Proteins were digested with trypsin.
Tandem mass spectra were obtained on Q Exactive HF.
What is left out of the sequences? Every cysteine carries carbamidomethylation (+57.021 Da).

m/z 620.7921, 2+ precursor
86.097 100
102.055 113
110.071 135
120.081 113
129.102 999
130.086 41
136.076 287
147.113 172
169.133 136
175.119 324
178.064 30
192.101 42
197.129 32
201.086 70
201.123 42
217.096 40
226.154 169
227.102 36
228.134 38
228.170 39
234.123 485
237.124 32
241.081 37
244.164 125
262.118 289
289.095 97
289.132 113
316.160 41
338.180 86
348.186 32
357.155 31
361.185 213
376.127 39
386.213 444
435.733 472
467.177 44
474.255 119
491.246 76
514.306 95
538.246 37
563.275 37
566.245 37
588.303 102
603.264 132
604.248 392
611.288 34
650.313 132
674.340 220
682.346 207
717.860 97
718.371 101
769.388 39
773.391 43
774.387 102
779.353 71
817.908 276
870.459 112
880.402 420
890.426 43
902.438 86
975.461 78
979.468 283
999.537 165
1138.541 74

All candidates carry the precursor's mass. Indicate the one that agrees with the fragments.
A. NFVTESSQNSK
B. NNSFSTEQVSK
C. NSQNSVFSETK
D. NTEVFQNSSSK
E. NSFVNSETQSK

A; NFVTESSQNSK. b and y ions matched in the spectrum: 9 for A, 1 for B, 1 for C, 2 for D and 1 for E.

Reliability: high
Marked peaks:
147.113,y1
348.186,y3
563.275,y5
650.313,y6
779.353,y7
880.402,y8
979.468,y9
262.118,b2
361.185,b3
129.102,y1-H2O
130.086,y1-NH3
234.123,a2
102.055,imm(E)
120.081,imm(F)